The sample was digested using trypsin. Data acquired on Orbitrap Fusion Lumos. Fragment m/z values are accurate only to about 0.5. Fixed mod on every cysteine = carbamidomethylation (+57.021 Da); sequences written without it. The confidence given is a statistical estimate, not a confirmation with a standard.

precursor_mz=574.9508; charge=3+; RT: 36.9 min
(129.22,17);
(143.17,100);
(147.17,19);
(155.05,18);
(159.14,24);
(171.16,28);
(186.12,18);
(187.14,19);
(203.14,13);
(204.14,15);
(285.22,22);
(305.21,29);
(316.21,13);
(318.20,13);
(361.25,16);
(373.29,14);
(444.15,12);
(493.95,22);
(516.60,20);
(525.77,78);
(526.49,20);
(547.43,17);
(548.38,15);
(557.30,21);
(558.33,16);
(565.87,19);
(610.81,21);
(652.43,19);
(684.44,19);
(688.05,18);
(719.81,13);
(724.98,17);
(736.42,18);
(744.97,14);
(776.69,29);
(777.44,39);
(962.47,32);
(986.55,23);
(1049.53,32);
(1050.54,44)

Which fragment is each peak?
129.22 is y1-H2O+, 143.17 is a2+, 147.17 is y1+, 171.16 is b2+, 186.12 is y2-H2O+, 187.14 is y2-NH3+, 204.14 is y2+, 285.22 is b3+, 305.21 is y3+, 525.77 is y9++, 610.81 is y11++, 684.44 is y12++, 719.81 is y13++, 1050.54 is y9+

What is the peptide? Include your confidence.
GLNAM[Oxidation]GIPHQM[Oxidation]HVTGK
P(correct): 0.99
Could also be: nothing close